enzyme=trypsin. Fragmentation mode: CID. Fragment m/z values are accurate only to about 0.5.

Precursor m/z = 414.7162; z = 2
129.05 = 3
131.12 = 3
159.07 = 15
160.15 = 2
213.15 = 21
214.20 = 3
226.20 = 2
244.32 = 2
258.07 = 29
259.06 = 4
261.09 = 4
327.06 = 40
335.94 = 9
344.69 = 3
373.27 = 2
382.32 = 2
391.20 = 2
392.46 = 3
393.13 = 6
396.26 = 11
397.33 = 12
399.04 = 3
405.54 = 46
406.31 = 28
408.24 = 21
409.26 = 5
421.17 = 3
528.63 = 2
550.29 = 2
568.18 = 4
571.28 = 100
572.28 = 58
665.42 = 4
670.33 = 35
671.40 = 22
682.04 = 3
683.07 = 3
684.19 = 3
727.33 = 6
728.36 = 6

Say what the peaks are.
y2 +NK = 261.09 | y3 +F = 408.24 | y4 +Y = 571.28 | y5 +V = 670.33 | y5^2+ = 335.94 | y6 +G = 727.33 | b2 +TG = 159.07 | b3 +V = 258.07 | b4 +Y = 421.17 | b5 +F = 568.18 | y1-H2O = 129.05 | y3-NH3 = 391.20 | b5-H2O = 550.29 | a2 = 131.12 | parent-H2O^2+ = 405.54 | y3 iso1 = 409.26

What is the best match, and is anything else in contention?
TGVYFNK - 99%

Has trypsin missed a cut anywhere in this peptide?
No missed cleavages.